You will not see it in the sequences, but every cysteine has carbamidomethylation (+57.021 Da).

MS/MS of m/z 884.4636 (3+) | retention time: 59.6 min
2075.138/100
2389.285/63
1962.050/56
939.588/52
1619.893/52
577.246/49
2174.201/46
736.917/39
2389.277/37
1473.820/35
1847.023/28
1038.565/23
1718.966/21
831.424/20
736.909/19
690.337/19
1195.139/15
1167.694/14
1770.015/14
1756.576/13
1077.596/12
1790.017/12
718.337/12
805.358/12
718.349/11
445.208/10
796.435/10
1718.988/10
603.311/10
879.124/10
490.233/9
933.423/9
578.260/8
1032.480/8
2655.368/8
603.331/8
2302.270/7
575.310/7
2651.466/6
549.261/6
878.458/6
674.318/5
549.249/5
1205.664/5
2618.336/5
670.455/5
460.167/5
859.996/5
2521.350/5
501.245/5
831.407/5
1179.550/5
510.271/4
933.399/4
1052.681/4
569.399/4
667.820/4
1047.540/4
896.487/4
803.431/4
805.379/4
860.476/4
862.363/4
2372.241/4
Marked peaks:
1077.596,y11
1205.664,y12 +Q
603.331,y12^2
736.917,y15^2 +PGI
1619.893,y16 +F
1718.966,y17 +V
859.996,y17^2
1790.017,y18 +A
1847.023,y19 +G
1962.050,y20 +D
2075.138,y21 +L
2174.201,y22 +V
2302.270,y23 +Q
2389.285,y24 +S
1195.139,y24^2
577.246,b5
690.337,b6 +L
805.358,b7 +D
862.363,b8 +G
933.423,b9 +A
1032.480,b10 +V
1179.550,b11 +F
2372.241,y24-NH3
460.167,b4-H2O
549.249,a5
878.458,p-H2O^3
510.271,internal-PGIQGG
Putative IDs: {"MMSQVLDGAVFPGIQGGPLEHVIAGK": "probable, 90%"}
Modified residues: none
Mass error: +3.0 ppm
Explained intensity: 59%
Bonds covered: 12 of 25
Organism: Chryseobacterium nematophagum

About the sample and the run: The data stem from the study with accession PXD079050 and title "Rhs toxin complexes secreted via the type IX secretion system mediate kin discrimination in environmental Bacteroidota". Taxon: Chryseobacterium nematophagum. Experimental condition: material: culture supernatant (secreted proteins); genotype: wild type; time: overnight culture; extract: TCA precipitation. Digestion enzyme: trypsin. Spectra were acquired on timsTOF HT.